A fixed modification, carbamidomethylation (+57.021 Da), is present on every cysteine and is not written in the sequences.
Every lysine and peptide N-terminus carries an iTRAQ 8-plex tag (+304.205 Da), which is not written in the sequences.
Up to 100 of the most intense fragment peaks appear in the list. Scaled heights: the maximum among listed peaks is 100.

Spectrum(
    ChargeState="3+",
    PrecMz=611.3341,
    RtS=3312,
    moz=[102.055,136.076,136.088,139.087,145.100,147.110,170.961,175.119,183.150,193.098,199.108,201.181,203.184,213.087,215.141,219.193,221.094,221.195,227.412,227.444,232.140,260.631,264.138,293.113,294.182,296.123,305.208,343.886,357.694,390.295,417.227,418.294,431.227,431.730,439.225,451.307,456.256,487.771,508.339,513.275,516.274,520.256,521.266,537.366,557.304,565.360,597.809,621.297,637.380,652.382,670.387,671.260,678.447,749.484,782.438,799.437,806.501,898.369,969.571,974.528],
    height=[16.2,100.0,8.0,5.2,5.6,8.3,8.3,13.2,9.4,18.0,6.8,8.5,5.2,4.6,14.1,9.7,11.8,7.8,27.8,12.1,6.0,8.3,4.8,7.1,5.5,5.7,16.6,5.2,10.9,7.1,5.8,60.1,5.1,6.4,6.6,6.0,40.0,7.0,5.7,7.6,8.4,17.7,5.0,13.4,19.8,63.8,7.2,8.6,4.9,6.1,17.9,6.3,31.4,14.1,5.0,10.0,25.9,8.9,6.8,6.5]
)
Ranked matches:
1. LFLAGYELTPTM(+15.99)R	0.99
Chemical formula: C77[13C]7H134N19[15N]O23S
Calculated mass: 1830.9857 Da
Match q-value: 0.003
Source protein: VPS26 retromer complex component B (VPS26B, A0A452F1Z0)
Residues whose order the peaks leave open: E7-L8, P10-M12
Identified fragments:
mz,ion
175.119,y1
520.256,y4
260.631,y4^2+
621.297,y5
418.294,b1
565.360,b2
678.447,b3
749.484,b4
806.501,b5
969.571,b6
456.256,y4-CH4SO
557.304,y5-CH4SO
670.387,y6-CH4SO
390.295,a1
537.366,a2
193.098,internal GY-CO
199.108,internal TP
221.094,internal GY
293.113,internal YE
102.055,imm. E
136.076,imm. Y

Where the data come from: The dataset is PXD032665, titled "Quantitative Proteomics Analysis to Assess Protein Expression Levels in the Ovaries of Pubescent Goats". The specimen is from Capra hircus. Recorded for this sample: strain: Anhui white goat; material: ovary; itraq mix: prepubertal and pubertal ovaries. Digest: trypsin. The instrument used was Q Exactive HF.